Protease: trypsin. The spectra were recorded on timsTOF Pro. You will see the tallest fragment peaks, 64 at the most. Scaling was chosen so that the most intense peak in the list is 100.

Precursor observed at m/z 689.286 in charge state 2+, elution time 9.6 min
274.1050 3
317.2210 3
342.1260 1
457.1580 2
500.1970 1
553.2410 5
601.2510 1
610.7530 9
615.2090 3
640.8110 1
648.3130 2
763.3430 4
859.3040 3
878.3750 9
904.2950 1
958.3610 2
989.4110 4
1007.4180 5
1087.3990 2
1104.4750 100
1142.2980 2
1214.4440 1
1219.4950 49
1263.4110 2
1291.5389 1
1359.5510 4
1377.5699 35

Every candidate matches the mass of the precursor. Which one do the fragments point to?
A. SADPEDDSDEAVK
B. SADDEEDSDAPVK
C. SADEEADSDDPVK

The answer is A, SADPEDDSDEAVK.

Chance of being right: 0.99
Peak assignments: 274.11 -> b3, 317.22 -> y3, 457.16 -> int DPED, 500.20 -> b5, 601.25 -> y11-H2O 2+, 648.31 -> y6, 763.34 -> y7, 878.38 -> y8, 989.41 -> y9-H2O, 1007.42 -> y9, 1104.48 -> y10, 1219.50 -> y11, 1377.57 -> prec